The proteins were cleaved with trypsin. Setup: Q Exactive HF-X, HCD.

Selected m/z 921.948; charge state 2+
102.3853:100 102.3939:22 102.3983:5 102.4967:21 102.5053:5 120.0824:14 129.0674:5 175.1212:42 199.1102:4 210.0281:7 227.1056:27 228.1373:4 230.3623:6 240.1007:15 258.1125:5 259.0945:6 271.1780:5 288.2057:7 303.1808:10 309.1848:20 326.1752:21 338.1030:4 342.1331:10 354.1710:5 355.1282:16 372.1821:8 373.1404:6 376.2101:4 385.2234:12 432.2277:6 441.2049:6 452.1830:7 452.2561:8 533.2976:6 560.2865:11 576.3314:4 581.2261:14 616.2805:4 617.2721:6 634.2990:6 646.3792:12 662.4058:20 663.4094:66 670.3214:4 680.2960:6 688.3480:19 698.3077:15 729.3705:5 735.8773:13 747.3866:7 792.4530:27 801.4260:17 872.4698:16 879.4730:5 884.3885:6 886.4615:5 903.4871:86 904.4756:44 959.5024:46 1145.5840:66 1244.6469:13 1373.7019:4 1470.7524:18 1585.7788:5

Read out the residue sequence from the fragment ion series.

Precursor (2+) at m/z 921.948: neutral mass 1841.881 Da.

y ions in order from the C-terminus, measured from water plus a proton (19.018):
y1 175.1212: +156.1034 = R
y? 303.1808: +128.0596 = a gap, perhaps Q, or A + G
y? 432.2277: +129.0469 = E
y? 560.2865: +128.0588 = Q
y? 688.3480: +128.0615 = Q
y? 801.4260: +113.0780 = L/I
y? 872.4698: +71.0438 = A
y? 959.5024: +87.0326 = S
y? 1145.5840: +186.0816 = W
y? 1244.6469: +99.0629 = V
y? 1373.7019: +129.0550 = E
y? 1470.7524: +97.0505 = P
y? 1585.7788: +115.0264 = D
Between the last y ion and the whole peptide (MH+): 257.11 = a gap, perhaps A + W, or E + Q

The b ladder begins at 1.007 (a proton) and is read from the N-terminus:
b2 258.1125: +257.1052 = a gap, perhaps A + W, or E + Q
b3 373.1404: +115.0279 = D
b? 698.3077: +325.1673 = unidentified residues
b? 884.3885: +186.0808 = W

Putting the steps together: (257.1052 Da)DPEVWSALQQE(128.0596 Da)R. This is not a full sequence. Each L may be isoleucine.

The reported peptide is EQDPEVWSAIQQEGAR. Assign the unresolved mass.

- EQ: calculated 257.101, observed 257.1052
- GA: calculated 128.059, observed 128.0596
Whole peptide: calculated 1841.854 Da, measured 1841.881.

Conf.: very strong
Marked peaks:
y1	175.1212
b2-H2O	240.1007
b2	258.1125
y3	303.1808
int. PEV	326.1752
int. DPE	342.1331
b3-H2O	355.1282
b3	373.1404
y4	432.2277
int. DPEV	441.2049
b4-H2O	452.1830
y5	560.2865
b5-H2O	581.2261
b6-H2O	680.2960
y6	688.3480
b6	698.3077
y13++	735.8773
y7	801.4260
y8	872.4698
b7	884.3885
y9	959.5024
y10	1145.5840
y11	1244.6469
y12	1373.7019
y13	1470.7524
y14	1585.7788